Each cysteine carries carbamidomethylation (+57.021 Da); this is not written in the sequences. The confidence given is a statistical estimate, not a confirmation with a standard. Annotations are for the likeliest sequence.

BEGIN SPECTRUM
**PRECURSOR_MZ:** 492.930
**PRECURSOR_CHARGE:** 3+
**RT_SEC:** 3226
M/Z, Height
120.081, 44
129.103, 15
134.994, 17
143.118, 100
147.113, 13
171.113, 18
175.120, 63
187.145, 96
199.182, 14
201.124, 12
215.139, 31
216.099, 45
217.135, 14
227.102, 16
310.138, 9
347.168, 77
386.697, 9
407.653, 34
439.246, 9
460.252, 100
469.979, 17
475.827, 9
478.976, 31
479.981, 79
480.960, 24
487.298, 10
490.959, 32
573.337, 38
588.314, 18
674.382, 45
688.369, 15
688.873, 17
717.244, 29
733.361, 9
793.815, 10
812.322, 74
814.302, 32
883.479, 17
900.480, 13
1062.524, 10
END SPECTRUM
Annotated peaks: 175.120 [y1+ +R]; 347.168 [y3+ +GD]; 460.252 [y4+ +L]; 573.337 [y5+ +L]; 674.382 [y6+ +T]; 900.480 [y8+ +PE]; 688.369 [y12++]; 215.139 [b2+ +TL]; 187.145 [a2+]; 143.118 [LG-CO internal]; 171.113 [LG internal]; 201.124 [LS internal]; 216.099 [SQ internal]; 227.102 [PE internal]; 120.081 [immonium F]; 688.873 [y12++ M+1]
Peptide matches:
1. TLSQFPETLLGDR, high
Elemental formula: C65H105N17O22
Calculated monoisotopic mass: 1475.7620 Da
Matched intensity: 58%
Backbone bonds with an ion: 8 of 12
Protein match: Potassium voltage-gated channel subfamily A member 10 (KCNA10, Q16322)
Species: Homo sapiens
Stretches of unproven order: S3-F5, P6-E7, G11-D12

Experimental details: Derived from Homo sapiens. Peptides were produced with trypsin as the protease. Dissociation method: HCD.